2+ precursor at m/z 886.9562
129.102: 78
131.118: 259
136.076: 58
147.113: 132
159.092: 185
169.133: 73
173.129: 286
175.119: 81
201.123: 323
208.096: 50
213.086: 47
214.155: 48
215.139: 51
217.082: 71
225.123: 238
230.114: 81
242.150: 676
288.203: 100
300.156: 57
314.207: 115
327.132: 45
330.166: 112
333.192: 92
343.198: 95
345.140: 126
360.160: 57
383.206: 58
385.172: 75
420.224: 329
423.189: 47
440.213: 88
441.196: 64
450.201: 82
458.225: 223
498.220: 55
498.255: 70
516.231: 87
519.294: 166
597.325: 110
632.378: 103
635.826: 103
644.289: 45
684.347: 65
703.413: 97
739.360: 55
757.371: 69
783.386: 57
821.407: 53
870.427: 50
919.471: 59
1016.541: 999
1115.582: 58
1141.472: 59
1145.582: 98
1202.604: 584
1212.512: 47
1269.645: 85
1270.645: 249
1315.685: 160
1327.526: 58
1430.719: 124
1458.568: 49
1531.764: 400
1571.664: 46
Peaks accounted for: 147.113 (y1 +K); 333.192 (y2 +W); 420.224 (y3 +S); 519.294 (y4 +V); 632.378 (y5 +L); 703.413 (y6 +A); 1016.541 (y9 +PSE); 1145.582 (y10 +E); 1202.604 (y11 +G); 1315.685 (y12 +L); 1430.719 (y13 +D); 1531.764 (y14 +T); 242.150 (b2 +IQ); 343.198 (b3 +T); 458.225 (b4 +D); 757.371 (b7 +LGE); 129.102 (y1-H2O); 821.407 (y15-H2O++); 225.123 (b2-NH3); 440.213 (b4-H2O); 441.196 (b4-NH3); 739.360 (b7-H2O); 214.155 (a2); 217.082 (internal-TD); 230.114 (internal-QT); 300.156 (internal-LGE); 327.132 (internal-QTD-H2O); 330.166 (internal-TDL); 345.140 (internal-QTD); 385.172 (internal-PSEA); 498.255 (internal-PSEAL); 597.325 (internal-PSEALV); 159.092 (immonium W)
ID: IQTDLGEPSEALVSWK
Confidence: confident
Next best: none found
Modifications: none; Molecular formula: C79H125N19O27; Monoisotopic mass: 1771.8992 Da; Matched intensity: 67%; Cleavages seen: 12 of 15; Source protein: Adventurous gliding motility protein AgmK (agmK, Q1D2V1); Measured neutral mass: 1771.898 Da; Order not fixed by the main ion series: I1-Q2, P8-E10

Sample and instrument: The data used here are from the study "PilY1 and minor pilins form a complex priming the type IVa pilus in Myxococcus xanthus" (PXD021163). Organism: Myxococcus xanthus DK 1622. Experimental condition: strain: DK1622 derivative. Enzymatic digestion was performed using trypsin. Run on Q Exactive.